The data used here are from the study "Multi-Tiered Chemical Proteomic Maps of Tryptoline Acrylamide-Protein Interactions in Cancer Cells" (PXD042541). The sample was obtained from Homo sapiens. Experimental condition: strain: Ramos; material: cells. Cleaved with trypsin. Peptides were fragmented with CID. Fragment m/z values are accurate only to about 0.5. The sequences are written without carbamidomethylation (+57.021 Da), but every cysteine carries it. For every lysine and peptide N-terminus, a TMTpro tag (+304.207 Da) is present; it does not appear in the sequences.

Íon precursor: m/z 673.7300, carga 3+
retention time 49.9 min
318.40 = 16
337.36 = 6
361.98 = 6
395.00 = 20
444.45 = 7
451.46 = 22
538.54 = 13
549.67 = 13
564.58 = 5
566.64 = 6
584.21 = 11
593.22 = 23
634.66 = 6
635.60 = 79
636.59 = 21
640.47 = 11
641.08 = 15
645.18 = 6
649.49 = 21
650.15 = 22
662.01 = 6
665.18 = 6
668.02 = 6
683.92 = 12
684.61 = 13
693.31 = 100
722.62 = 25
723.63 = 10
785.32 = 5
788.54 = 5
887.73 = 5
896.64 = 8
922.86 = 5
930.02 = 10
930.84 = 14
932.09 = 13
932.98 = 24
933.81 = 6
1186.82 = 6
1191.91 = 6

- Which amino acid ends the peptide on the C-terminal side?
  The residue is lysine (K).

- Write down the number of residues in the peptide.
  Residue count: 13.

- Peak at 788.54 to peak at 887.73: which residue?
  With a residue mass of 99.07, valine (V) matches the gap of 99.19.

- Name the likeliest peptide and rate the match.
  RPDDVPLSLSPSK (firm, 99%)

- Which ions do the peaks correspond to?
  * 318.40 = y3++
* 337.36 = b3++
* 361.98 = y4++
* 395.00 = b4++
* 444.45 = b5++
* 451.46 = y1+
* 538.54 = y2+
* 549.67 = b7++
* 584.21 = b8-H2O++
* 593.22 = b8++
* 635.60 = y3+
* 636.59 = y3+ isotope
* 640.47 = b9-H2O++
* 649.49 = b9++
* 665.18 = y10-H2O++
* 668.02 = precursor-H2O+++
* 693.31 = b10++
* 722.62 = y4+
* 723.63 = y4+ isotope
* 785.32 = b12++
* 788.54 = b4+
* 887.73 = b5+
* 922.86 = y6+

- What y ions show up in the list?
  y1, y2, y3, y4 and y6.

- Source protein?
  Leucine-rich repeat and WD repeat-containing protein 1 (LRWD1, Q9UFC0), residues 234 to 246.

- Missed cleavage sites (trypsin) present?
  No missed sites.

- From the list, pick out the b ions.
  b3, b4, b5, b7, b8, b9, b10 and b12.